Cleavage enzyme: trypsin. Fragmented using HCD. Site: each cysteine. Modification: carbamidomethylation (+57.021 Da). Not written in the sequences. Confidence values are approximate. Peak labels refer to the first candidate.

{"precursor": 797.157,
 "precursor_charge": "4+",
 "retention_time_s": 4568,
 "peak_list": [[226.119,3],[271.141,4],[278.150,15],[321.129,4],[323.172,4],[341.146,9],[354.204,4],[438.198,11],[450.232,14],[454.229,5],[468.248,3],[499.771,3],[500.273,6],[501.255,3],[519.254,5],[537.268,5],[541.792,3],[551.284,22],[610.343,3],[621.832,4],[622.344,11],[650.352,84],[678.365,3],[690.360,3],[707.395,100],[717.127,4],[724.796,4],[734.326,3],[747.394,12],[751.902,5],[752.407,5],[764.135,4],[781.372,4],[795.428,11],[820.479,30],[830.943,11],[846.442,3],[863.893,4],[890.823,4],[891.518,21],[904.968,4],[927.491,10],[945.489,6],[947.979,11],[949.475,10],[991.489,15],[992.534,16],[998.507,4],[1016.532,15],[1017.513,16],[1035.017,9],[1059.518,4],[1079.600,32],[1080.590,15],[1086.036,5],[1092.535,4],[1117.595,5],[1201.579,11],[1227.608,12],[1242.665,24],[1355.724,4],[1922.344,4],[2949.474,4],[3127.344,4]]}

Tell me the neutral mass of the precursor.
3184.599 Da, where the mass equals 4 times (m/z − 1.00728).

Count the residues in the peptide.
30 residues long.

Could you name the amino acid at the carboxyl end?
Arginine, i.e. R.

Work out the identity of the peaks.
610.343 y5+ | 707.395 y6+ | 354.204 y6++ | 820.479 y7+ | 891.518 y8+ | 1079.600 y10+ | 1242.665 y11+ | 621.832 y11++ | 1355.724 y12+ | 678.365 y12++ | 751.902 y13++ | 795.428 y14++ | 830.943 y15++ | 947.979 y17++ | 991.489 y18++ | 1035.017 y19++ | 781.372 y22+++ | 537.268 b5+ | 650.352 b6+ | 747.394 b7+ | 945.489 b9+ | 1016.532 b10+ | 1117.595 b11+ | 690.360 y6-NH3+ | 519.254 b5-H2O+ | 927.491 b9-H2O+ | 226.119 int(PQ) | 323.172 int(PPQ) | 341.146 int(PQD) | 438.198 int(PPQD) | 454.229 int(PQDL) | 468.248 int(PPTAT) | 551.284 int(PPQDL) | 752.407 y13++ iso1

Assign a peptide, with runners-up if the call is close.
VPPQDLPPTATSSSM[+15.9949]ASFLYSTALPNHAIR
Reliability: 98%
Alternatives: none

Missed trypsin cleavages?
No missed sites.

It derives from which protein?
General transcription factor II-I repeat domain-containing protein 1 (GTF2IRD1, Q9UHL9), residues 239 to 268.

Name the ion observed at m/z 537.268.
m/z 537.268, ion b5+, the first 5 residues (VPPQD), charge 1+.